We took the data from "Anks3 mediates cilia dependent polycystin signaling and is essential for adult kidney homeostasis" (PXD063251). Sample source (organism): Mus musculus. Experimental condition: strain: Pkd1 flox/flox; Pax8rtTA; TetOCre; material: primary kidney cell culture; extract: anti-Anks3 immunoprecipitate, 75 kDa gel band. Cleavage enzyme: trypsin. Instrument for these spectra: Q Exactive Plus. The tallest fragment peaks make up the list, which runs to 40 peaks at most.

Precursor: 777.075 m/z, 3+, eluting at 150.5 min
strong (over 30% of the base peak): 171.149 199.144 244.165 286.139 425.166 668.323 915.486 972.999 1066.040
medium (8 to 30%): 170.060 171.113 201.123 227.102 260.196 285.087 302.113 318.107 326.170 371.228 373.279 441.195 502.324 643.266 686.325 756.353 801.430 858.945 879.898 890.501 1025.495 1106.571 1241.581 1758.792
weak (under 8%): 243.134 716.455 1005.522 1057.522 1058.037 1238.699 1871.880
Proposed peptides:
- VVWDLDRPLETDC(+71.04)TLELLK, fairly high, 90%
Modifications: propionamide on C13 | Elemental formula: C104H169N25O33S | Calculated monoisotopic mass: 2328.2035 Da | Intensity explained: 51% | Backbone bonds with an ion: 12 of 18 | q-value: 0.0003 | Protein: Threonine--tRNA ligase 1, cytoplasmic (Tars1, Q9D0R2) | Position in protein: 124-142 | Species: Mus musculus | Order taken from the database: R7-E10, T14-L15, L18-K19
Fragment assignments: 171.149: a2, 199.144: b2, 243.134: int(LE), 260.196: y2, 302.113: int(WD), 373.279: y3, 502.324: y4, 716.455: y6, 801.430: y13++, 858.945: y14++, 890.501: y7, 915.486: y15++, 972.999: y16++, 1005.522: y8, 1057.522: y17-NH3++, 1066.040: y17++, 1106.571: y9